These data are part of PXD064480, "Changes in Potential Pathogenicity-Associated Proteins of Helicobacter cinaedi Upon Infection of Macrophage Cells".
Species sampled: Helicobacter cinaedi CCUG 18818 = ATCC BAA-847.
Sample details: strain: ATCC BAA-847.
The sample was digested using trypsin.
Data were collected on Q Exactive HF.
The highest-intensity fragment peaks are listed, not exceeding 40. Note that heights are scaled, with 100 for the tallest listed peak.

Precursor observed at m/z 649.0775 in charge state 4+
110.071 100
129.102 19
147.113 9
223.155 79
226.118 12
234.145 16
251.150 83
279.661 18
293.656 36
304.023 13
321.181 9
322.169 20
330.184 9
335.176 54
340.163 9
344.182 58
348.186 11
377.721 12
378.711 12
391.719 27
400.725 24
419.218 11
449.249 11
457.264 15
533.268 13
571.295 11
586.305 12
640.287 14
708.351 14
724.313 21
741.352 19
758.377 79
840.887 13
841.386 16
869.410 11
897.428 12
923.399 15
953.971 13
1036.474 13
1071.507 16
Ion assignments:
147.113: y1
234.145: y2
348.186: y3
419.218: y4
533.268: y5
758.377: y7
1071.507: y10
840.887: y16^2
897.428: y17^2
953.971: y18^2
251.150: b2
449.249: b4
586.305: b5
293.656: b5^2
344.182: b6^2
400.725: b7^2
457.264: b8^2
129.102: y1-H2O
869.410: y8-NH3
335.176: b6-H2O^2
391.719: b7-H2O^2
223.155: a2
226.118: internal-QP
340.163: internal-THT
110.071: immonium H
841.386: y16^2 iso1
Best match: HLPTHTLIAQDSAHNAQPQNANSK [99%]
Molecular formula: C109H173N37O37; Monoisotopic mass: 2592.2793 Da; Explained intensity: 79%; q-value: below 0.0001; Source protein: site-specific DNA-methyltransferase (adenine-specific) (HCBAA847_1430, A0AAI8MMX6); Stretches of unproven order: H1-L2, P3-T4, A9-H14, N15-Q17, P18-Q19